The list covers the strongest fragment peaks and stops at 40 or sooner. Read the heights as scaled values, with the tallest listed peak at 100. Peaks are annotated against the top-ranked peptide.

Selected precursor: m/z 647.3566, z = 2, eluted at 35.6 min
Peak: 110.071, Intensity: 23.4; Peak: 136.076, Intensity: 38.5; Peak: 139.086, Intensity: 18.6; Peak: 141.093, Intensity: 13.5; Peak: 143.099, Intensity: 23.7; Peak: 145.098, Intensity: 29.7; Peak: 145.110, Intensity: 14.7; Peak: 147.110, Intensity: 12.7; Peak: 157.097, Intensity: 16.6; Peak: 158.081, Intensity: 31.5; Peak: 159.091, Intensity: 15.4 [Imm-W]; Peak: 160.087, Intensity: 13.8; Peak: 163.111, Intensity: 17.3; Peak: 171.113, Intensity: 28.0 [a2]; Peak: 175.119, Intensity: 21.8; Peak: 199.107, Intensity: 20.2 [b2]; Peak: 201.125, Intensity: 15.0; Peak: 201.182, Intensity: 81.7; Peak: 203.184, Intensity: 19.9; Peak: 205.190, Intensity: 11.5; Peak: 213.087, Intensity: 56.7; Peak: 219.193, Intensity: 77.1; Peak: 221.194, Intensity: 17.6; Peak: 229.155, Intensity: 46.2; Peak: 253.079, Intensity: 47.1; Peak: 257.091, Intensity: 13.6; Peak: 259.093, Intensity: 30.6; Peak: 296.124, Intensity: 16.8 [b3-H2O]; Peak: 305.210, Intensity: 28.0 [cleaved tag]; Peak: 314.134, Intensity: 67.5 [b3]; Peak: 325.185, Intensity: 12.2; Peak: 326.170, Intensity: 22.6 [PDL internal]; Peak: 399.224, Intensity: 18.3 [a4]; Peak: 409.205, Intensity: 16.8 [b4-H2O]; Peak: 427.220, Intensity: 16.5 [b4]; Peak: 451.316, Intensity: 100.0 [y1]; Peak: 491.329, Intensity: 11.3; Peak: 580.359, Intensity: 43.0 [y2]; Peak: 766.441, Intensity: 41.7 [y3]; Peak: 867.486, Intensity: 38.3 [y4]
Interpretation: TPDLTWEK[+304.2054]
Conf.: secure, 99%
Modifications: an iTRAQ 8-plex tag on K8; Elemental formula: C52[13C]7H92N13[15N]O18; Calculated monoisotopic mass: 1292.6919 Da; Bonds covered: 6 of 7; Taxon: Penaeus vannamei

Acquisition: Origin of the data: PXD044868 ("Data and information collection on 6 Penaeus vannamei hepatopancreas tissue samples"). The origin of the sample is Penaeus vannamei. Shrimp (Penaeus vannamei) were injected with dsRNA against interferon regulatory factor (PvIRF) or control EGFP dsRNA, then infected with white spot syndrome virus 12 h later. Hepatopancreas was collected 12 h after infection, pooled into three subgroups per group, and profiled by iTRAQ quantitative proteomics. Sample conditions: material: hepatopancreas; treatment: white spot syndrome virus infection; time: 12 h post infection. Digested with trypsin. MS used: Q Exactive HF.